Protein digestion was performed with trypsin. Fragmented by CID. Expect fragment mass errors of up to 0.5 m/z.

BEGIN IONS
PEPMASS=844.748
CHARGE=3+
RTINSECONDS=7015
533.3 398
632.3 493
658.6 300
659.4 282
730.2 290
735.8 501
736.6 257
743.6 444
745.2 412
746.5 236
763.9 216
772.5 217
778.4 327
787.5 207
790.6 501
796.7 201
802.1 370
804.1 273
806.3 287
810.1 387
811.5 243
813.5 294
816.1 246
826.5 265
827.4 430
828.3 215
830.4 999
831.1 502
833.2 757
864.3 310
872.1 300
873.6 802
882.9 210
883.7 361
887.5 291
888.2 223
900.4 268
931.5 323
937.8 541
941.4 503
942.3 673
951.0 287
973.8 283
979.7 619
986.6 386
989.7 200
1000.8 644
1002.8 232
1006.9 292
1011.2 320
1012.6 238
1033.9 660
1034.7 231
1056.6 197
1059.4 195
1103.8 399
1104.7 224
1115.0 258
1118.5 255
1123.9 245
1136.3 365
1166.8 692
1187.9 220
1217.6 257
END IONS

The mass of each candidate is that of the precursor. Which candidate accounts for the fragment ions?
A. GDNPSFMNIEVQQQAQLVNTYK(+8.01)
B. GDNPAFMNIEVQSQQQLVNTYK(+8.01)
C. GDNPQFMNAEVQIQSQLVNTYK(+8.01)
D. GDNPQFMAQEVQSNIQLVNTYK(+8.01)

Option: D; peptide: GDNPQFMAQEVQSNIQLVNTYK(+8.01). Count of matched b and y ions: 5 for A, 6 for B, 11 for C and 17 for D.

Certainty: 99%
Matched peaks: 533.3 (y4) | 632.3 (y5) | 658.6 (y11 2+) | 745.2 (y6) | 772.5 (y13 2+ or b7-H2O) | 830.4 (b15 2+) | 872.1 (y15 2+) | 873.6 (y7) | 937.8 (y16 2+) | 951.0 (b17 2+) | 986.6 (y8) | 1000.8 (b18 2+) | 1011.2 (y17 2+) | 1118.5 (b10) | 1123.9 (y19 2+) | 1187.9 (y10) | 1217.6 (b11)